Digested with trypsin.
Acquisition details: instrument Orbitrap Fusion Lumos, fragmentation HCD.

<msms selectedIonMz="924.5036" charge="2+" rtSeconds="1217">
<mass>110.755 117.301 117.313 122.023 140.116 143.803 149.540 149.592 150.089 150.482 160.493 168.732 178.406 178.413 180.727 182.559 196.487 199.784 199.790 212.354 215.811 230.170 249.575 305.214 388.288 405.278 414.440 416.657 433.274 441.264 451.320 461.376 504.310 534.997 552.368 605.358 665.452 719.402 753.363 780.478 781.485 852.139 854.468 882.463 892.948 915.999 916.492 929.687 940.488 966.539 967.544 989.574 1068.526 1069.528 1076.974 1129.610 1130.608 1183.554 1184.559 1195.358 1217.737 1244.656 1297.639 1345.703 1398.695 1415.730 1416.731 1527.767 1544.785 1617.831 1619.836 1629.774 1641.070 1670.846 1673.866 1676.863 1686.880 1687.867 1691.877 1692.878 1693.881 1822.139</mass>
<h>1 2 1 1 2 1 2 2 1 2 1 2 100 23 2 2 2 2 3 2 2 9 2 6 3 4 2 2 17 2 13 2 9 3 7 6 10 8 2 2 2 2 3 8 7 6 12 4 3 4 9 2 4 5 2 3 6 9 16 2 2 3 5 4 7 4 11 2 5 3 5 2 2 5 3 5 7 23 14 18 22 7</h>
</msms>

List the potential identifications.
{"(tmtpro)-QATNYGEDLTK(tmtpro)": 0.99}

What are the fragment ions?
y1 at 451.320; y2 at 552.368; y3 at 665.452; y4 at 780.478; y6 at 966.539; y7 at 1129.610; y10 at 1415.730; b1 at 433.274; b2 at 504.310; b3 at 605.358; b4 at 719.402; b5 at 882.463; b7 at 1068.526; b8 at 1183.554; y10-NH3 at 1398.695; a1 at 405.278; a5 at 854.468; precursor-NH3^2 at 915.999; intact tag at 305.214; b7 M+1 at 1069.528

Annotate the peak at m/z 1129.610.
m/z 1129.610 represents y7, namely the last 7 residues (YGEDLTK), charge 1+.